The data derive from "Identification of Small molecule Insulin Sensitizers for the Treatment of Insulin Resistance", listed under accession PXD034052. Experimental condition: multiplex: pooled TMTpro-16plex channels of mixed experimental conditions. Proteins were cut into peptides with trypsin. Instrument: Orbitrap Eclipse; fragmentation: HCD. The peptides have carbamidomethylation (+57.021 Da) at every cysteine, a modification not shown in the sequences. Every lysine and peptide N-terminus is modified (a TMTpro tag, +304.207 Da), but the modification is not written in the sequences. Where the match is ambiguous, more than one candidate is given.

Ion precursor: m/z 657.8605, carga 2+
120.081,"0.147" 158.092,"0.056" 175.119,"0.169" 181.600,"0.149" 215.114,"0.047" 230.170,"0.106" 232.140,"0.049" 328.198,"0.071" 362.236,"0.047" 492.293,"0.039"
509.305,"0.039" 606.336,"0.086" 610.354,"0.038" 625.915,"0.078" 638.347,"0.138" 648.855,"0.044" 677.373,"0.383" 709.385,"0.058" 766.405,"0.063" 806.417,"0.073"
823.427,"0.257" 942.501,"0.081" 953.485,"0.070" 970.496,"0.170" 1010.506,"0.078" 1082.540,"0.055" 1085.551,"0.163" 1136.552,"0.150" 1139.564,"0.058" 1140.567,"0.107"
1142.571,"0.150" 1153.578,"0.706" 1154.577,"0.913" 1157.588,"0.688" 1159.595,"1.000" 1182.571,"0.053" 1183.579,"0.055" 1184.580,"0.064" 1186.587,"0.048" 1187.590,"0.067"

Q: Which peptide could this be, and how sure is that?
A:
  GFEAGGFLGR, 99%

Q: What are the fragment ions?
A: 175.119 -> y1, 232.140 -> y2, 492.293 -> y4, 606.336 -> y6, 677.373 -> y7, 806.417 -> y8, 953.485 -> y9, 362.236 -> b1, 509.305 -> b2, 638.347 -> b3, 709.385 -> b4, 766.405 -> b5, 823.427 -> b6, 970.496 -> b7, 158.092 -> y1-NH3, 215.114 -> y2-NH3, 328.198 -> y3-NH3, 610.354 -> a3, 942.501 -> a7, 648.855 -> parent-H2O 2+, 120.081 -> imm. F